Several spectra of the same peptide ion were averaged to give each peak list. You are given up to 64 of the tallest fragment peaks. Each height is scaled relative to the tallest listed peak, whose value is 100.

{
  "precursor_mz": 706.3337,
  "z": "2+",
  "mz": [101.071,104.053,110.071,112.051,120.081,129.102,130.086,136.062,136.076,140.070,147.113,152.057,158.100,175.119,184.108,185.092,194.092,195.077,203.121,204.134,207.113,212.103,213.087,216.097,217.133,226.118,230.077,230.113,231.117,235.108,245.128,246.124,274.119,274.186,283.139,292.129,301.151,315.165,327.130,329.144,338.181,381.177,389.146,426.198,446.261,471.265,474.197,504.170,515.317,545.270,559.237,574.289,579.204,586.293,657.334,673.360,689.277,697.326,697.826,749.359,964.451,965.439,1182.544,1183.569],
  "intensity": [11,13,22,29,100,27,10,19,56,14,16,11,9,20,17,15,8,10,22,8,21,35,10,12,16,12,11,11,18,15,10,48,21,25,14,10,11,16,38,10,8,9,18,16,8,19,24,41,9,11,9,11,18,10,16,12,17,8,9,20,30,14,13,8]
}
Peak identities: 315.165 y(3), 471.265 y(4), 586.293 y(5), 749.359 y(6), 964.451 y(8), 1182.544 y(10), 230.113 b(2), 301.151 b(3), 212.103 b(2)-H2O, 213.087 b(2)-NH3, 283.139 b(3)-H2O, 101.071 a(1), 697.326 precursor-H2O++, 697.826 precursor-NH3++, 120.081 immonium F, 136.076 immonium Y, 965.439 y(8) M+1
Match: QTAFSQYDRPQA, secure, 99%
PTMs: none
Chemical formula: C61H90N18O21
Matched intensity: 33%
Cleavages seen: 7 of 11
Order taken from the database: Q1-T2, S5-Q6, P10-A12

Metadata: The biological source of the sample is Escherichia coli. The experiment used HCD for fragmentation.